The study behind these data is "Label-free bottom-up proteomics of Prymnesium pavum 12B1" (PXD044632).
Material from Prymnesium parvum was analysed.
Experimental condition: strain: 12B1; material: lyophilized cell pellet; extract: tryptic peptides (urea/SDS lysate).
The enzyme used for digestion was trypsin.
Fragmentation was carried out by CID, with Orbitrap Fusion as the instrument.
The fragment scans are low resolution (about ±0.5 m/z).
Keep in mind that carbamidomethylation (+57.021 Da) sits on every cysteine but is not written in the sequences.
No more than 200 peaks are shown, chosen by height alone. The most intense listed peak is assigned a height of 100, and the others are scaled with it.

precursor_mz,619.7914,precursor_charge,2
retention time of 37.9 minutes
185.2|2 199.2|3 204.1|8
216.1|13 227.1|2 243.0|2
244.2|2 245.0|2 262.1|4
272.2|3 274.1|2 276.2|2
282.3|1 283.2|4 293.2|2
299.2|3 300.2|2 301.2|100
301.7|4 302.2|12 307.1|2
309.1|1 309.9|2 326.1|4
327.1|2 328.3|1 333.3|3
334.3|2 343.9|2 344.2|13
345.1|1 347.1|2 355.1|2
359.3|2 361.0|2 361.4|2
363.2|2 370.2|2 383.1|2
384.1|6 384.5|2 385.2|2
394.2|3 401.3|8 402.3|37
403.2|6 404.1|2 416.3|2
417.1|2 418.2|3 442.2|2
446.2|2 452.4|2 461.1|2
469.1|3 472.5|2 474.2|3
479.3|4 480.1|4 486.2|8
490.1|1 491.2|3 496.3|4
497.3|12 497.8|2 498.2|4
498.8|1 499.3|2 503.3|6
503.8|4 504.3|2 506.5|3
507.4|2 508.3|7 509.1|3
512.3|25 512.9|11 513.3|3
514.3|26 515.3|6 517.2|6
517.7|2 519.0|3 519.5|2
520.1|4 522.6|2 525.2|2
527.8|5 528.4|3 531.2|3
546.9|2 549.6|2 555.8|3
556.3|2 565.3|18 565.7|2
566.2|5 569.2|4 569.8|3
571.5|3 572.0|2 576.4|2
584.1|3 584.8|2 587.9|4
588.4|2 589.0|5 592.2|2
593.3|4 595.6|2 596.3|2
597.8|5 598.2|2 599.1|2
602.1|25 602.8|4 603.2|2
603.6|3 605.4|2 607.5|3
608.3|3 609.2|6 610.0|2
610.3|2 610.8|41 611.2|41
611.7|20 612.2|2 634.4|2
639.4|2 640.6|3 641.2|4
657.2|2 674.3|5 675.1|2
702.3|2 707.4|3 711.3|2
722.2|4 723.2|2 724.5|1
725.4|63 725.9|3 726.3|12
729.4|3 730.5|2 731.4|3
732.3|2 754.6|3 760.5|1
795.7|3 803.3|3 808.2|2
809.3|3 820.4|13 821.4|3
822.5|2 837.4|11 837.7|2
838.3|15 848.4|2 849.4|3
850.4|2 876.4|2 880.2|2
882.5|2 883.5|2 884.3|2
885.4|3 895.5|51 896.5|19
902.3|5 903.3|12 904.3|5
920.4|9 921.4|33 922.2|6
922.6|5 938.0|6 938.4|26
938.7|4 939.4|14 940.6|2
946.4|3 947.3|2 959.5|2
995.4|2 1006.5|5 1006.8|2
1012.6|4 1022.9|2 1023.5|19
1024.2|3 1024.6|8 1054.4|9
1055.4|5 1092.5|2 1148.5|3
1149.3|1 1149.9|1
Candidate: TNQGICYTPGK
ID confidence: 0.99
Alternative assignments: none
PTMs: only the fixed ones; Elemental formula: C52H83N15O18S; Theoretical neutral mass: 1237.5761 Da; Explained intensity: 50%; Bonds covered: 9 of 10; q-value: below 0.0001; Protein: Uncharacterized protein (AB1Y20_021938, A0AB34JHC7); Location: 152-162; Taxon: Prymnesium parvum
Assigned peaks:
ion	m/z
y2	204.1
y3	301.2
y4	402.3
y5	565.3
y6	725.4
y7	838.3
y8	895.5
y9	1023.5
y9^2	512.3
b2	216.1
b3	344.2
b4	401.3
b5	514.3
b6	674.3
b7	837.4
b8	938.4
b10	1092.5
y9-NH3	1006.5
b3-H2O	326.1
b5-H2O	496.3
b5-NH3	497.3
b8-H2O	920.4
b8-NH3	921.4
y7-H2O or b7-NH3	820.4
precursor-H2O^2	611.2
y4+i	403.2
b5+i	515.3
y8+i	896.5